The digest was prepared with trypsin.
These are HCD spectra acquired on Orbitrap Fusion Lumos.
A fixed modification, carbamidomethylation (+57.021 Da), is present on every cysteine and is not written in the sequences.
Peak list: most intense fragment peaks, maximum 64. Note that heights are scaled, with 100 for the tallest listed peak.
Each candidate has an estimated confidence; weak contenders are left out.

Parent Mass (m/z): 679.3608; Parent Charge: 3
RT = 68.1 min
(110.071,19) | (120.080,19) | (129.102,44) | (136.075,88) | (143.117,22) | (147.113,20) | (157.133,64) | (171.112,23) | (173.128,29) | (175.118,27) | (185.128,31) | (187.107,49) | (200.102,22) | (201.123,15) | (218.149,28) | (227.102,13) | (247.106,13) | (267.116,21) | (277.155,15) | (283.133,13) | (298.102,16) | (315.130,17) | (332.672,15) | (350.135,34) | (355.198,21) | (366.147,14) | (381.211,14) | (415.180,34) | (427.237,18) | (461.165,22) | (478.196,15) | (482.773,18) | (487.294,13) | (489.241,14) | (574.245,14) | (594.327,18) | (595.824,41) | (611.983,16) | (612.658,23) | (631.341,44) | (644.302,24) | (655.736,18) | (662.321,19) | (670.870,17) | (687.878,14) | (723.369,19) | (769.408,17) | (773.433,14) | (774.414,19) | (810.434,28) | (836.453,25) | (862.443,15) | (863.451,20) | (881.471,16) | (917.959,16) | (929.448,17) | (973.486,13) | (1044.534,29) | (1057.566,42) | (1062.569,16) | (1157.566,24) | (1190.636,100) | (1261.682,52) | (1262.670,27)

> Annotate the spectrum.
[(147.113, "y1 +K"), (218.149, "y2 +A"), (381.211, "y3 +Y"), (594.327, "y5 +NV"), (723.369, "y6 +E"), (836.453, "y7 +I"), (482.773, "y8^2+ +K"), (1190.636, "y10 +PE"), (595.824, "y10^2+"), (1261.682, "y11 +A"), (631.341, "y11^2+"), (687.878, "y12^2+ +I"), (769.408, "y13^2+ +Y"), (862.443, "y15^2+ +GE"), (185.128, "b2 +LA"), (662.321, "b6"), (129.102, "y1-18"), (201.123, "y2-17"), (917.959, "y16-17^2+"), (644.302, "b6-18"), (157.133, "a2"), (200.102, "internal AQ"), (227.102, "internal PE"), (277.155, "internal YI"), (315.130, "internal QGE"), (350.135, "internal GEY"), (355.198, "internal PEK"), (136.075, "Imm-Y")]

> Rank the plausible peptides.
LAQGEYIAPEKIENVYAK
Certainty: 0.99
Not ruled out: nothing close